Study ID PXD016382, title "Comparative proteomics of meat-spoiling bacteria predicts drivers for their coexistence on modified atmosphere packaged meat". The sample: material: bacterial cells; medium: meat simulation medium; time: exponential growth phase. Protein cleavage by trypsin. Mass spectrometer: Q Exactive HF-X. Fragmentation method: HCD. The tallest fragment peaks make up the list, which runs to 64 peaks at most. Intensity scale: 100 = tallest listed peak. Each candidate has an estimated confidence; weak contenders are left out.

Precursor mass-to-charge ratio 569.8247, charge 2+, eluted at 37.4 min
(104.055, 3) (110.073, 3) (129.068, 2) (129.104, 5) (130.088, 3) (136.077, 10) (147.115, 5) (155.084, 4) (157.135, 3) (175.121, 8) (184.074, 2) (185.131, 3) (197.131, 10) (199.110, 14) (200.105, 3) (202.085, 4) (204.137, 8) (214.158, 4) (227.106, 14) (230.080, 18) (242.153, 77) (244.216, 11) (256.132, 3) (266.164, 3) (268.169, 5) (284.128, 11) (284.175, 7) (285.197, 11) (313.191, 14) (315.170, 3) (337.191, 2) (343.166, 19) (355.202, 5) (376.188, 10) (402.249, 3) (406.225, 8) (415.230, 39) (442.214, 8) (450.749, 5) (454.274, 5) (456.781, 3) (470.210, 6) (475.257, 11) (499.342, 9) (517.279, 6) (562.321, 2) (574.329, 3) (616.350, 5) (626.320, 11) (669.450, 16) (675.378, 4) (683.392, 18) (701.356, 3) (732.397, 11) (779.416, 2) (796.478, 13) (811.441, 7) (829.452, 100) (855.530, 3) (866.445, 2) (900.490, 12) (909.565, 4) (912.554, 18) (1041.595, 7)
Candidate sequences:
1) NDLLGQTIHK - very likely, 90%
PTMs: none; Monoisotopic mass: 1137.6142 Da; Error: +18.1 ppm; Matched intensity: 16%; Protein match: Formamidopyrimidine-DNA glycosylase (mutM, A0AAW9K5T7); Location: 45-54
Matched peaks: 343.166 is b3, 230.080 is b2, 683.392 is y6, 796.478 is y7, 284.175 is y2, 147.115 is y1, 129.104 is y1-H2O, 202.085 is a2, 909.565 is y8, 110.073 is Imm-H, 315.170 is a3, 266.164 is y2-H2O, 130.088 is y1-NH3